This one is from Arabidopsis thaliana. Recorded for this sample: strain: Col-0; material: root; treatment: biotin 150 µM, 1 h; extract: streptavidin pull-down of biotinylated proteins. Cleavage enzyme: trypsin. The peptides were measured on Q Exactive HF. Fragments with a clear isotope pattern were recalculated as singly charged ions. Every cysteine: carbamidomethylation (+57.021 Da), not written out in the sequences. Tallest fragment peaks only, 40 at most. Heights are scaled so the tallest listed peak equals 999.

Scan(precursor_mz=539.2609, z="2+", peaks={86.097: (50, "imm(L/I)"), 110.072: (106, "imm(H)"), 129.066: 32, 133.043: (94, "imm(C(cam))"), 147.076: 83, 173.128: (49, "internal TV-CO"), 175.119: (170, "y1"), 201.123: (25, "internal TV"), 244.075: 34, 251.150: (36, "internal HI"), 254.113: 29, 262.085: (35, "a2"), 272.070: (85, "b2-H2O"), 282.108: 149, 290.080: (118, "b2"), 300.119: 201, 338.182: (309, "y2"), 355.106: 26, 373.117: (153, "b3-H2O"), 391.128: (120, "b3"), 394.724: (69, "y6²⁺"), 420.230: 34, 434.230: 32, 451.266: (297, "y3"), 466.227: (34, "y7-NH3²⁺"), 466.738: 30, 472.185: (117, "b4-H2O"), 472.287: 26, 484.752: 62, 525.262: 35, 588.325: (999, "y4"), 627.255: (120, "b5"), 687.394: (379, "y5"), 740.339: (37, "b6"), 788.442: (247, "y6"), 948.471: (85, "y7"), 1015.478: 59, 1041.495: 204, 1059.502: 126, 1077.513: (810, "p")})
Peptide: [Formyl]-TCTVHIYR, good
PTMs: formylation on the N-terminus; Elemental formula: C46H72N14O14S; Calculated mass: 1076.5073 Da; Intensity explained: 80%; Backbone bonds with an ion: 7 of 7; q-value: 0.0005; Observed mass: 1076.507 Da; Order taken from the database: none